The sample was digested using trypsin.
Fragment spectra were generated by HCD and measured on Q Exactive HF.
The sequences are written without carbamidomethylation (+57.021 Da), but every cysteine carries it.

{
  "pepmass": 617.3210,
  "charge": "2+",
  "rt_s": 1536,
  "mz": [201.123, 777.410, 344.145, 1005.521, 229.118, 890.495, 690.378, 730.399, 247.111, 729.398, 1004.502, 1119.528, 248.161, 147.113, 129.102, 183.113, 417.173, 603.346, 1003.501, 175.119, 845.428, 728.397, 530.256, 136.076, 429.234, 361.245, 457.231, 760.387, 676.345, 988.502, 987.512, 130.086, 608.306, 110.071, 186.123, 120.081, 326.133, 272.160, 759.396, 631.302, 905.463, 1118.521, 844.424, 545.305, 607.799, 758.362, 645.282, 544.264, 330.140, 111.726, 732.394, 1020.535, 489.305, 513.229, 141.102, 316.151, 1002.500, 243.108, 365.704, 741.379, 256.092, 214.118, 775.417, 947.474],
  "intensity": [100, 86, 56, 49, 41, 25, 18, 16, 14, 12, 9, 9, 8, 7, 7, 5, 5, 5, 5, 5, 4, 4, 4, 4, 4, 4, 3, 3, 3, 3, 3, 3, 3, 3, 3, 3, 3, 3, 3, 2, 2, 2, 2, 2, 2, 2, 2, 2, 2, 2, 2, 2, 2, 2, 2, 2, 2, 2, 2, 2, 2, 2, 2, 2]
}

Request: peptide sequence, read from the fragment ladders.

Neutral mass 1232.627 Da (precursor m/z 617.3210, 2+).

Reading the y ions from the C-terminus, with water plus a proton (19.018) as the start:
y1 147.113: +128.095 = K
y2 248.161: +101.048 = T
y3 361.245: +113.084 = L/I
y4 489.305: +128.060 = Q
y5 603.346: +114.041 = N
y6 690.378: +87.032 = S
y7 777.410: +87.032 = S
y8 890.495: +113.085 = L/I
y9 1005.521: +115.026 = D
Whole peptide (MH+) minus the last y ion: 228.11 = a gap that could be D + L/I, or E + V

b-ion series, N-terminus onward, starting at 1.007 (a proton):
b2 229.118: +228.111 = a gap that could be D + L/I, or E + V, or M + P
b3 344.145: +115.027 = D
b4 457.231: +113.086 = L/I
b5 544.264: +87.033 = S

Sequence with mass gaps: <gap 228.111>DLSSNQLTK. L = Leu or Ile.

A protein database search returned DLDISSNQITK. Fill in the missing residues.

228.111: DL, 228.111 by calculation
The whole peptide comes to 1232.625 Da, against 1232.627 measured.

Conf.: confident
Ions assigned: 147.113 = y1; 248.161 = y2; 361.245 = y3; 489.305 = y4; 603.346 = y5; 690.378 = y6; 777.410 = y7; 890.495 = y8; 1005.521 = y9; 229.118 = b2; 344.145 = b3; 457.231 = b4; 544.264 = b5; 129.102 = y1-H2O; 130.086 = y1-NH3; 759.396 = y7-H2O; 760.387 = y7-NH3; 987.512 = y9-H2O; 988.502 = y9-NH3; 326.133 = b3-H2O; 201.123 = a2; 316.151 = a3; 429.234 = a4; 243.108 = internal NQ; 330.140 = internal SNQ; 417.173 = internal SSNQ